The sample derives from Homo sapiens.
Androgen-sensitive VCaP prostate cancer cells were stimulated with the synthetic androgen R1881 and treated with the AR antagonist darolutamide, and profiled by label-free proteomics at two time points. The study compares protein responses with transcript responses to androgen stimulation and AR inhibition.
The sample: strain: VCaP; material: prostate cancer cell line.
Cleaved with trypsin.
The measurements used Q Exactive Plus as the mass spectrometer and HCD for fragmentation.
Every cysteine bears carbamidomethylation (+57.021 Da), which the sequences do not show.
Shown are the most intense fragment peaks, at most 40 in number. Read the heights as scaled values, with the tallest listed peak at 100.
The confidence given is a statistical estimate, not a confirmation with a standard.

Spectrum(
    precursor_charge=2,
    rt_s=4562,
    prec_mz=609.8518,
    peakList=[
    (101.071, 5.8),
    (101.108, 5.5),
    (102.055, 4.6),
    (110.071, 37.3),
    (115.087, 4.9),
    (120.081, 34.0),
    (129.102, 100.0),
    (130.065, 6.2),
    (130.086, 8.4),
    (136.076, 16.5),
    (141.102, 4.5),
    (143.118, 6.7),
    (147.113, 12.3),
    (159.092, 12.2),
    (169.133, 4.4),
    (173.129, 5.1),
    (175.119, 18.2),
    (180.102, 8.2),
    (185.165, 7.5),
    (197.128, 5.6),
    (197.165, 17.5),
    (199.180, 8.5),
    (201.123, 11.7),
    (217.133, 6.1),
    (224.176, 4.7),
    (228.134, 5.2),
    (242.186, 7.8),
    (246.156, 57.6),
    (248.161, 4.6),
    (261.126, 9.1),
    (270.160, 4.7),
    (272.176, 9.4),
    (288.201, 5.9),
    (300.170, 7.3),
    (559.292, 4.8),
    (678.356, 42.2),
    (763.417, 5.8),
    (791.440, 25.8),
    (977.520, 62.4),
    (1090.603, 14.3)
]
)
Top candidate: KIWLGLFDAR
ID confidence: 0.99
Monoisotopic mass: 1217.6921 Da | Precursor error: -2.5 ppm | Protein's organism: Homo sapiens
Assigned peaks: a1 at 101.108, F immonium at 120.081, W immonium at 159.092, y1 at 175.119, b2-H2O at 224.176, b2 at 242.186, y2 at 246.156, int. IW-CO at 272.176, int. IW at 300.170, y6 at 678.356, y7 at 791.440, y8 at 977.520, y9 at 1090.603